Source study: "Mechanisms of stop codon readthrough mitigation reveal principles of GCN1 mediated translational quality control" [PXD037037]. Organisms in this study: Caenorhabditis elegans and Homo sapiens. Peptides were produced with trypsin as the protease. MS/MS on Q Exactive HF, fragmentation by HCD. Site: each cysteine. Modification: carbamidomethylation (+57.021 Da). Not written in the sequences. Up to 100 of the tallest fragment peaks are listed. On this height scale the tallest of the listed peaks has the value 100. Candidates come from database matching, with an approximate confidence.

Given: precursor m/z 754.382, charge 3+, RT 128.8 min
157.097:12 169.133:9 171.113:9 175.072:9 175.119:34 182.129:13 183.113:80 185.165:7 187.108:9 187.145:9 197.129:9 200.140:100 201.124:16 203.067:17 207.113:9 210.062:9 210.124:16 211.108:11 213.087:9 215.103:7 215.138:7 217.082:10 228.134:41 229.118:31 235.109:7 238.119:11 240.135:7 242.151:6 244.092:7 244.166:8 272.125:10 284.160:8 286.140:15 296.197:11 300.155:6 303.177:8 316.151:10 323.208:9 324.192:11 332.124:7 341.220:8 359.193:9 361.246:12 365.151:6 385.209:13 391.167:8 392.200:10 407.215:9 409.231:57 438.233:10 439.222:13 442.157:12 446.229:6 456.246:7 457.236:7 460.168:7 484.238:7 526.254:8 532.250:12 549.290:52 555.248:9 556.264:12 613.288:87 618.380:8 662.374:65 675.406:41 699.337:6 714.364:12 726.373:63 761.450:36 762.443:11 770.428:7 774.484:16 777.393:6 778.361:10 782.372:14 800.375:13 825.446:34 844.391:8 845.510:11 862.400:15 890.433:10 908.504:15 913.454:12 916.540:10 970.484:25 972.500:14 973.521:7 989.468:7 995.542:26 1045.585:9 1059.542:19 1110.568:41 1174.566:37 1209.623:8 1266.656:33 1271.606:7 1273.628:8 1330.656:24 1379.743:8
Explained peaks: internal-GV at 157.097 | internal-LG at 171.113 | internal-SS at 175.072 | y1 at 175.119 | internal-VD-CO at 187.108 | internal-TL-CO at 187.145 | internal-TL-H2O at 197.129 | a2 at 200.140 | internal-ID-CO at 201.124 | internal-DS at 203.067 | internal-SF-CO at 207.113 | b2-H2O at 210.124 | b2-NH3 at 211.108 | internal-VD at 215.103 | internal-TL at 215.138 | b2 at 228.134 | internal-ID at 229.118 | internal-SF at 235.109 | internal-GVD at 272.125 | internal-IDS at 316.151 | b3-H2O at 323.208 | b3-NH3 at 324.192 | b3 at 341.220 | internal-STLG at 359.193 | internal-LGVD at 385.209 | y3-NH3 at 392.200 | y3 at 409.231 | b4-H2O at 438.233 | b4-NH3 at 439.222 | b4 at 456.246 | b5-NH3 at 526.254 | y5-CH4SO at 549.290 | y4 at 556.264 | y5 at 613.288 | y6-CH4SO at 662.374 | b7-H2O at 699.337 | y6 at 726.373 | b8-H2O at 800.375 | y7 at 825.446 | b9-H2O at 913.454 | b10-H2O at 970.484 | y8 at 972.500 | y9-CH4SO at 995.542 | y9 at 1059.542 | y10-CH4SO at 1110.568 | y10 at 1174.566 | y12-CH4SO at 1266.656 | b13-H2O at 1271.606 | y11 at 1273.628 | y12 at 1330.656 | y13-CH4SO at 1379.743
Proposed peptide: QVIDSSSTLGVDSFVIGM(ox)PHR
Confidence: 0.99
Other possibilities: none
Molecular formula: C97H157N27O33S; Explained intensity: 65%; Backbone bonds with an ion: 14 of 20; Protein match: 2-oxoglutarate dehydrogenase, mitochondrial (ogdh-1, O61199); Position in protein: 297-317; Species: Caenorhabditis elegans; Observed mass: 2260.124 Da; Residues whose order the peaks leave open: Q1-V2, S5-L9, P19-H20